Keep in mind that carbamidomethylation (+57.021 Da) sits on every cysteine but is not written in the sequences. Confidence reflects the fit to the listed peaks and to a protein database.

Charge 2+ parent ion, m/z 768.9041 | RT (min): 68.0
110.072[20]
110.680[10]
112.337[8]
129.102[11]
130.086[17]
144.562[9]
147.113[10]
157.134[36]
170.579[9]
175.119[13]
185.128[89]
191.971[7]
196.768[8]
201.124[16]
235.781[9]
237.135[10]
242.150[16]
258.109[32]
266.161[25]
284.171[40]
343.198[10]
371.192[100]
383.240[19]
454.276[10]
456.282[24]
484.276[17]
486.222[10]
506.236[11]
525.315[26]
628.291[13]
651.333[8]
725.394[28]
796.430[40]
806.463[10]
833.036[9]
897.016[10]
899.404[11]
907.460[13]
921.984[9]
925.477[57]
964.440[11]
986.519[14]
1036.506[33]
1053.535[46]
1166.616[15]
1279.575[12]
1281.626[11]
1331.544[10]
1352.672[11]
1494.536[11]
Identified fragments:
y1 +K	147.11
y2 +H	284.17
y3 +V	383.24
y4 +A	454.28
y5 +A	525.32
y7 +AE	725.39
y8 +A	796.43
y9 +E	925.48
y10 +Q	1053.54
y11 +I	1166.62
y13 +AD	1352.67
b2 +LA	185.13
b4 +AD	371.19
b5 +I	484.28
y1-H2O	129.10
y1-NH3	130.09
y2-H2O	266.16
y9-H2O	907.46
y10-NH3	1036.51
a2	157.13
a4	343.20
a5	456.28
internal VH	237.14
internal IQ	242.15
internal QE	258.11
internal DIQE	486.22
immonium H	110.07
Interpretation: LAADIQEAAEAAVHK
Estimated confidence: secure
Calculated monoisotopic mass: 1535.7944 Da | Precursor mass error: -0.5 ppm | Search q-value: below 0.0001 | Taxon: Dicentrarchus labrax | Observed mass: 1535.794 Da

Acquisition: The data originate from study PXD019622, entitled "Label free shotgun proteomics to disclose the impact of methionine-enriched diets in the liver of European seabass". Sampled organism(s): Dicentrarchus labrax. Recorded for this sample: material: liver; time: 85 days of feeding. Proteolytic enzyme: trypsin. Tandem mass spectra were obtained on Q Exactive.